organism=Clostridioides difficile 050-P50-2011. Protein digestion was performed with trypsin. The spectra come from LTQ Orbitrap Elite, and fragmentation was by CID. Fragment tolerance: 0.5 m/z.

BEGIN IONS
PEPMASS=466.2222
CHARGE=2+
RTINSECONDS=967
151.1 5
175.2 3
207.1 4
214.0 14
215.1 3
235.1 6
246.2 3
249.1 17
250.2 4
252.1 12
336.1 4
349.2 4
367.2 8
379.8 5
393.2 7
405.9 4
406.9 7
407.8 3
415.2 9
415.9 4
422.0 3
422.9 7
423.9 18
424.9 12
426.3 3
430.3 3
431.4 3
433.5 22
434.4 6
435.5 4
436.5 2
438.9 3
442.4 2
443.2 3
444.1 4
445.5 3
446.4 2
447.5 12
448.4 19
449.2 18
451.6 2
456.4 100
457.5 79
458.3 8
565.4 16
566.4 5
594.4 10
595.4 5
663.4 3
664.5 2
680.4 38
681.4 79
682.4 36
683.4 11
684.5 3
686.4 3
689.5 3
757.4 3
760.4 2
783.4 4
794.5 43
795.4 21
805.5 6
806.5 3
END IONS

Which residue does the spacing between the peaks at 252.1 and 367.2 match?
The peaks are 115.1 apart, matching aspartate (D) with residue mass 115.0.

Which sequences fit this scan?
HNDTAFAR (firm)

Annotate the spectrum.
175.2 [y1] | 235.1 [b2-NH3] | 246.2 [y2] | 252.1 [b2] | 349.2 [b3-H2O] | 367.2 [b3] | 393.2 [y3] | 565.4 [y5] | 566.4 [y5 iso1] | 663.4 [y6-NH3] | 680.4 [y6] | 686.4 [b6] | 757.4 [b7] | 794.5 [y7] | 795.4 [y7 iso1]

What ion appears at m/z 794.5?
The signal at m/z 794.5 is annotated y7: the last 7 residues (NDTAFAR), charge 1+.